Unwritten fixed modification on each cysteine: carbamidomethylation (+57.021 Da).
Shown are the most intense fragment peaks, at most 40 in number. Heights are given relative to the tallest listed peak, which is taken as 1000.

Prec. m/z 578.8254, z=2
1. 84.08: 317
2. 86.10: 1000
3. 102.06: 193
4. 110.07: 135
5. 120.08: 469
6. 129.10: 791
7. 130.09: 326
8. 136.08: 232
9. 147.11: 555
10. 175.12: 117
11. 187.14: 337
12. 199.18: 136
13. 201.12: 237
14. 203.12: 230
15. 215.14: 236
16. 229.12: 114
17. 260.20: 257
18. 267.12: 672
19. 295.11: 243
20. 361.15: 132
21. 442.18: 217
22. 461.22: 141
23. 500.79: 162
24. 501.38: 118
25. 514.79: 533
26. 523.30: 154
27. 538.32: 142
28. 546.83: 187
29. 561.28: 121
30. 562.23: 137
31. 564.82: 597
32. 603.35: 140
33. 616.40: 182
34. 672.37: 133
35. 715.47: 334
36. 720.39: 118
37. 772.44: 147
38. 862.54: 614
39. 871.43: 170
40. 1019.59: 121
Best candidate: M[+15.9949]FFVDKLIK, probability 99%
Calculated monoisotopic mass: 1155.6362 Da
Precursor mass error: +0.0 ppm
Explained intensity: 56%
Bonds covered: 6 of 8
Order taken from the database: M1-F2, K6-L7
Peak annotations: {"immonium K-NH3": 84.08, "immonium L/I": 86.10, "immonium F": 120.08, "y1-H2O": 129.10, "y1-NH3": 130.09, "y1": 147.11, "y2": 260.20, "a2": 267.12, "b2": 295.11, "b3": 442.18, "y4": 501.38, "prec-CH4SO++": 546.83, "y5": 616.40, "y6": 715.47, "y7": 862.54}

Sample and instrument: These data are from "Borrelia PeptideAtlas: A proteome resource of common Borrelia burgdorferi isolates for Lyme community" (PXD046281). Source organism: Borreliella burgdorferi. Experimental condition: run type: fraction series; strain: B31-5A4; extract: total proteome, high pH reversed-phase fractionation; fraction: fraction 3.